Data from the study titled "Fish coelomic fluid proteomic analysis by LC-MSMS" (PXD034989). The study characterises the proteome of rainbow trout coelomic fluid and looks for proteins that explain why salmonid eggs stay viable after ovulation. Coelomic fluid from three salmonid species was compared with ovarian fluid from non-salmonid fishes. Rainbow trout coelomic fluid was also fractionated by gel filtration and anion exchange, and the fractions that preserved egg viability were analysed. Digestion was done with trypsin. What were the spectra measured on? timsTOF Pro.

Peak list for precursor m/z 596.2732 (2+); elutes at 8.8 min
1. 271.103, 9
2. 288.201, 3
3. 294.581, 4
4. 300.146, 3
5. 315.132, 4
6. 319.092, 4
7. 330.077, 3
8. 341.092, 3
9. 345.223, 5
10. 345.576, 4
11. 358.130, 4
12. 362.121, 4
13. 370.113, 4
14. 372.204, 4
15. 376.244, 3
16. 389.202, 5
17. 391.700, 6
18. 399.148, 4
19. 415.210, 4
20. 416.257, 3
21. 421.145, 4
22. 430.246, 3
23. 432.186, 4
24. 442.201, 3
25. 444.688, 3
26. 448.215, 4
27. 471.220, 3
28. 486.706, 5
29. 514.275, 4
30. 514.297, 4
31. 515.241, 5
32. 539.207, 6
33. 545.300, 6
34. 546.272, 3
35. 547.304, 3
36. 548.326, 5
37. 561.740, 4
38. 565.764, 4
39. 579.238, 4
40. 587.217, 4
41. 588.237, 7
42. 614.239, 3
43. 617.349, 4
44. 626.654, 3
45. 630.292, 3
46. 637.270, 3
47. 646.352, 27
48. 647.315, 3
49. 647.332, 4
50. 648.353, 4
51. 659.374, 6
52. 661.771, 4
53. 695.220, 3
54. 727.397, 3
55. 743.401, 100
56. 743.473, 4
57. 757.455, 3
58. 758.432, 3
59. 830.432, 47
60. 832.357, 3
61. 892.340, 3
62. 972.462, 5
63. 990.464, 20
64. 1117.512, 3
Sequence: SNC(+57.02)SPTEAAVR (99%)
PTMs: carbamidomethylation on C3
Elemental formula: C46H78N16O19S
Error: -2.6 ppm
Bonds covered: 7 of 10
Residues the ladder does not order: S1-N2, A9-R11
Peak labels: 345.223 = y3+ | 372.204 = y7++ | 416.257 = y4+ | 545.300 = y5+ | 646.352 = y6+ | 743.401 = y7+ | 830.432 = y8+ | 990.464 = y9+